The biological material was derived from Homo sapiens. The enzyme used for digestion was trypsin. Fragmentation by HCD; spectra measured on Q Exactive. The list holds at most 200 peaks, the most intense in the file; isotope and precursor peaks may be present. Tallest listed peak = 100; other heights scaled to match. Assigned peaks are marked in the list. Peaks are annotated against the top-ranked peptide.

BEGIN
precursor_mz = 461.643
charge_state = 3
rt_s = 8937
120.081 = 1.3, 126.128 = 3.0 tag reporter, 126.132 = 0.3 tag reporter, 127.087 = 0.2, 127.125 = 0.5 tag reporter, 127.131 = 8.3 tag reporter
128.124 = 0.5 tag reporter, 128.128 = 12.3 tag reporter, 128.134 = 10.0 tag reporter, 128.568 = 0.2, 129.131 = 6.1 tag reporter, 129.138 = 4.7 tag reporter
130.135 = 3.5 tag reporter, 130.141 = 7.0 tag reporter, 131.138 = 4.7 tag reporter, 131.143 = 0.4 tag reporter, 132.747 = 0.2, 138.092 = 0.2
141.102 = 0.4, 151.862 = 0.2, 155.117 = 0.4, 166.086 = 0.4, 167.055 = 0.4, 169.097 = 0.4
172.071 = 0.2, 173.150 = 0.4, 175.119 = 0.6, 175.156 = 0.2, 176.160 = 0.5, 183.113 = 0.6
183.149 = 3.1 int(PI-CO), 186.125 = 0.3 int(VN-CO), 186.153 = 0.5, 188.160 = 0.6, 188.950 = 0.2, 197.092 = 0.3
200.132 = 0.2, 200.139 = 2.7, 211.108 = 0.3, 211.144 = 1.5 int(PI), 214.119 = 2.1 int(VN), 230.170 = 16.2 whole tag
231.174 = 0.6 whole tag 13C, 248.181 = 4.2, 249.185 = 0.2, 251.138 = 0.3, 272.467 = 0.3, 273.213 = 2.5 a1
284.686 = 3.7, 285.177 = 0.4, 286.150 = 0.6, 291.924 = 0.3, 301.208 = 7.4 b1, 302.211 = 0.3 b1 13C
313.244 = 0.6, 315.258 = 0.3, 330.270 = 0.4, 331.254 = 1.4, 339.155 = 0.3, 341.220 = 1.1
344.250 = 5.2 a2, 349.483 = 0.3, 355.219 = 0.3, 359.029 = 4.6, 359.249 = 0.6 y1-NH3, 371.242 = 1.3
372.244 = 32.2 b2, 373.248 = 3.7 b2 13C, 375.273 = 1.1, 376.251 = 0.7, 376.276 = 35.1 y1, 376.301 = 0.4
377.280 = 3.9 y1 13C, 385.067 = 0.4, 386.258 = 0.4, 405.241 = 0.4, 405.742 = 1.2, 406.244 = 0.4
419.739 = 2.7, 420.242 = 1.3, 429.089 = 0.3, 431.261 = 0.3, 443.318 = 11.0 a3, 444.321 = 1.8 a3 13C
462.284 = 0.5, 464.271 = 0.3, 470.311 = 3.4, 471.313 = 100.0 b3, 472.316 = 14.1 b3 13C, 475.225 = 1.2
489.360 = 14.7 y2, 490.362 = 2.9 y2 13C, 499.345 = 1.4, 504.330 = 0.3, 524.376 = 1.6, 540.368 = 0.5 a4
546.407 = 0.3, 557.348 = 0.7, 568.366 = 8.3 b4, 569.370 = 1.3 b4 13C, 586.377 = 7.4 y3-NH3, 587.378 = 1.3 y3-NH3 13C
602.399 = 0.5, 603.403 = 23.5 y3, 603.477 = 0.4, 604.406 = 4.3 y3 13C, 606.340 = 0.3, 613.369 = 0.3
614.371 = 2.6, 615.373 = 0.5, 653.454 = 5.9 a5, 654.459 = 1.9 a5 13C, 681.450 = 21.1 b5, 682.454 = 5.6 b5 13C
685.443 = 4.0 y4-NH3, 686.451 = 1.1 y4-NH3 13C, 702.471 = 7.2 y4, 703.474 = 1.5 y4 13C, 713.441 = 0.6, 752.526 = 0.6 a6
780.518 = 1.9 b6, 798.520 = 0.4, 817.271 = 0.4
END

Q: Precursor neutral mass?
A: M = (m/z − 1.00728) × 3 = 1381.907 Da.

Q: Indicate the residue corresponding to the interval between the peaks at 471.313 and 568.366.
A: The peaks are 97.053 apart, matching proline (P) with residue mass 97.053.

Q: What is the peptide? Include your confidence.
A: [+229.1629]-AAVPIVNLK[+229.1629]
Assignment confidence: very high